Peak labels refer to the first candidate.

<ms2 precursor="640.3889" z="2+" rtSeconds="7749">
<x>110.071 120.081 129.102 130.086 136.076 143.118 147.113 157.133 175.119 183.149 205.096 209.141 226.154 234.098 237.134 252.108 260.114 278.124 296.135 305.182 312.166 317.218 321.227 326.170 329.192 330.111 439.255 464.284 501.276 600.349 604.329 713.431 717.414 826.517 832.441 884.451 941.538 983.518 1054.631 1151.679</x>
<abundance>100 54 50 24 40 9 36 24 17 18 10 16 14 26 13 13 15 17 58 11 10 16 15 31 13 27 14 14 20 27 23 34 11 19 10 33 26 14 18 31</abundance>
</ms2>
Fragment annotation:
ion	m/z
y1	175.119
b2	226.154
y3-NH3	312.166
b3-H2O	321.227
internal-PLD	326.170
y3	329.192
internal-PLDI	439.255
y5	501.276
y6	600.349
y7	713.431
y8	826.517
y9	941.538
y10	1054.631
y11	1151.679
Call: KPLDILVATPGR 99%
Chemical formula: C58H102N16O16 | Error: -2.1 ppm | Bonds covered: 9 of 11 | Taxon: Bordetella bronchiseptica | Order taken from the database: A8-T9, P10-G11
Probable second peptide in the scan: GTHVSFGEFGLK (2+), giving y1 147.113, b3 296.135, y3 317.218, y4 464.284, y8 884.451, y9 983.518

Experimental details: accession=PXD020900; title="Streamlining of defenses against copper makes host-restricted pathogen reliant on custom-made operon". The sample material stems from Bordetella bronchiseptica. Conditions of this sample: material: cells; medium: Stainer-Scholte medium. Protein digestion was performed with trypsin. The mass spectrometer was Q Exactive.